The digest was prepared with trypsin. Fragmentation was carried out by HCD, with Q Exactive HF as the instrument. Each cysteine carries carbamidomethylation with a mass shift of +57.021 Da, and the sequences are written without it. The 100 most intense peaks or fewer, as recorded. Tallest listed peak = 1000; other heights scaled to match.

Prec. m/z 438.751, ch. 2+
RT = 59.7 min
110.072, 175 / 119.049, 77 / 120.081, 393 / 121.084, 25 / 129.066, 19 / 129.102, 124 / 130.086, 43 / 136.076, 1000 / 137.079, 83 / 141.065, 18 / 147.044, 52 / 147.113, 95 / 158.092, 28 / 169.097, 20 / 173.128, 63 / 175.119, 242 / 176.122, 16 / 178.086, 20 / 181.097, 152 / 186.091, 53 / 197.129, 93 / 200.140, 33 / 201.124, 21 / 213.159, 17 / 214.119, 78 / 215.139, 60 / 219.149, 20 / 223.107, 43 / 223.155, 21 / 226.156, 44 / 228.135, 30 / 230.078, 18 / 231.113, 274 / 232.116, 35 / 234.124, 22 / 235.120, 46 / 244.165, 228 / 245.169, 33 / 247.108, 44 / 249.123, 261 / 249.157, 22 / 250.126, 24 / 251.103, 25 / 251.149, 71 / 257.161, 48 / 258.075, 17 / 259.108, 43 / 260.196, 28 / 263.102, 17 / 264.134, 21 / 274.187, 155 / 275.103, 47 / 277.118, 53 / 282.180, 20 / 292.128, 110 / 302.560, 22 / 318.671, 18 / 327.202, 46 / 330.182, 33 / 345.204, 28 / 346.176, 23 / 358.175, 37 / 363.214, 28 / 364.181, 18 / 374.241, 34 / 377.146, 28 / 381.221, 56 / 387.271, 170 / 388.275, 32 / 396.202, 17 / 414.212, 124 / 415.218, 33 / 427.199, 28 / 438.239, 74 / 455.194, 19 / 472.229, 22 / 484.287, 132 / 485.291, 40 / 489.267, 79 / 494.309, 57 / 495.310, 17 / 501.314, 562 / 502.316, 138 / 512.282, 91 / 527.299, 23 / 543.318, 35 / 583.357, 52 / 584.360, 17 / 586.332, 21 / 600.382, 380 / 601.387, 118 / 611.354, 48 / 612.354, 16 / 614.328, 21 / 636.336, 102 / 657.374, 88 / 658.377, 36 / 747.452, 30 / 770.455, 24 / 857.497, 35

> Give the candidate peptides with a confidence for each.
EFVNLVR
P(correct): 0.99
Lower-ranked matches: none

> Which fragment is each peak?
[(120.081, "Imm-F"), (121.084, "Imm-F M+1"), (158.092, "y1-NH3"), (175.119, "y1"), (176.122, "y1 M+1"), (249.123, "a2"), (250.126, "a2 M+1"), (257.161, "y2-NH3"), (259.108, "b2-H2O"), (274.187, "y2"), (277.118, "b2"), (327.202, "int VNL"), (358.175, "b3-H2O"), (387.271, "y3"), (388.275, "y3 M+1"), (484.287, "y4-NH3"), (485.291, "y4-NH3 M+1"), (501.314, "y4"), (502.316, "y4 M+1"), (583.357, "y5-NH3"), (584.360, "y5-NH3 M+1"), (600.382, "y5"), (601.387, "y5 M+1"), (747.452, "y6")]

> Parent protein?
Apolipophorin (GEV33_014302, A0A8J6LD42), residues 317 to 323.